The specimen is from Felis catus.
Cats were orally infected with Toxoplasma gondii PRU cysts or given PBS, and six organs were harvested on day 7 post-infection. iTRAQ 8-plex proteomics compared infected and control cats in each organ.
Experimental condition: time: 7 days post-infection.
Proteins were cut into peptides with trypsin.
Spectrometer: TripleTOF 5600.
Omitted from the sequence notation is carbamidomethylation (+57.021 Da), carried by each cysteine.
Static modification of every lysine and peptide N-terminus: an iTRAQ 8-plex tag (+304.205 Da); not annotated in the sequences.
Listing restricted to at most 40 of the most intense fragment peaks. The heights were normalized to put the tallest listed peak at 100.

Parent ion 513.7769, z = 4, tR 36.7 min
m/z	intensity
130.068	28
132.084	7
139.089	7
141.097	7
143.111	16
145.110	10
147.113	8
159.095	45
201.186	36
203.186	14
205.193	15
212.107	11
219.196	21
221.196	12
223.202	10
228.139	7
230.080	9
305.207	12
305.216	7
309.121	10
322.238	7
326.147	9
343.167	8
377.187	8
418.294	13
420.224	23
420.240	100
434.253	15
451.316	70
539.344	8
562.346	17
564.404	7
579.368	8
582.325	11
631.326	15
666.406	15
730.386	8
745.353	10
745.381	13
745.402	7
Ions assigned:
420.240	b1
451.316	y1
562.346	y2-NH3
631.326	b3
666.406	y3
745.381	b4
326.147	int PNN
579.368	y2
Match: DPNNLLNDWSQK - 99%
Elemental formula: C76[13C]14H142N24[15N]2O28
Precursor error: -5.5 ppm
Cleavages seen: 6 of 11
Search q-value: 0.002
Protein's organism: Felis catus
Observed mass: 2051.078 Da
Order not shown by the fragments: P2-N3, L5-W9